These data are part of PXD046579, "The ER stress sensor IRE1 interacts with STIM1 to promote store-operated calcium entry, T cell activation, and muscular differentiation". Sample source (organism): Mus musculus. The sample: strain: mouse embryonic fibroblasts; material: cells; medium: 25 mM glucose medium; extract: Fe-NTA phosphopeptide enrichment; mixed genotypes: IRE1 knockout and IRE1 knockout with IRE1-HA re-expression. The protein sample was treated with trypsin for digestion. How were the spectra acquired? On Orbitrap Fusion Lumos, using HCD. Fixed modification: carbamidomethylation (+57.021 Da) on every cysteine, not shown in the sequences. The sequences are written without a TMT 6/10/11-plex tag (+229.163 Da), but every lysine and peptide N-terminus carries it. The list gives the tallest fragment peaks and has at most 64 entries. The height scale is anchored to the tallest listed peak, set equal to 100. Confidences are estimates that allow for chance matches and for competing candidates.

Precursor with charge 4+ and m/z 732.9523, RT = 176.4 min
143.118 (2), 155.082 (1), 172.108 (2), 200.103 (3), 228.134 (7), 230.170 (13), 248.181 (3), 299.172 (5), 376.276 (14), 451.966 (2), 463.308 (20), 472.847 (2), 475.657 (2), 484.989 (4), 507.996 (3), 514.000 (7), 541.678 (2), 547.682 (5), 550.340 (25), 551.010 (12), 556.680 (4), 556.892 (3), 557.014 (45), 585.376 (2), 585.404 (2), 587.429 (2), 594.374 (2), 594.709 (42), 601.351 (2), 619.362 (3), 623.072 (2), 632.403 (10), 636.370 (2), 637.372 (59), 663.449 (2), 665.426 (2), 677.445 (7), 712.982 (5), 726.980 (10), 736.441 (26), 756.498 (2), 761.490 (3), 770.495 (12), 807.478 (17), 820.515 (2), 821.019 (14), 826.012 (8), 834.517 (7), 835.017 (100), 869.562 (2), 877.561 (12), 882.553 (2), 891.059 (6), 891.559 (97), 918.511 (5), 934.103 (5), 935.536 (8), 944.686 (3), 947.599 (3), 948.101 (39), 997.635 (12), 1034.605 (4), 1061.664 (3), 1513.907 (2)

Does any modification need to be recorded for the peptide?
None.

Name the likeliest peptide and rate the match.
#1 KKPAGPSVSELIVQAVSSSK - very high

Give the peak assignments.
155.08 int(GP) | 172.11 int(QA-CO) | 200.10 int(QA) | 228.13 int(VQ) | 230.17 whole tag | 299.17 int(VQA) | 376.28 y(1) | 451.97 b(7)+++ | 463.31 y(2) | 472.85 b(2)++ | 484.99 b(8)+++ | 514.00 b(9)+++ | 550.34 y(3) | 556.89 b(4)++ | 557.01 b(10)+++ | 585.40 b(5)++ | 587.43 b(1) | 594.71 b(11)+++ | 619.36 y(4)-H2O | 632.40 b(12)+++ | 637.37 y(4) | 665.43 b(13)+++ | 677.45 b(7)++ | 726.98 b(8)++ | 736.44 y(5) | 761.49 b(9)-H2O++ | 770.50 b(9)++ | 807.48 y(6) | 826.01 b(10)-H2O++ | 835.02 b(10)++ | 882.55 b(11)-H2O++ | 891.56 b(11)++ | 918.51 y(7)-NH3 | 935.54 y(7) | 944.69 b(2) | 948.10 b(12)++ | 997.64 b(13)++ | 1034.61 y(8) | 1061.66 b(14)++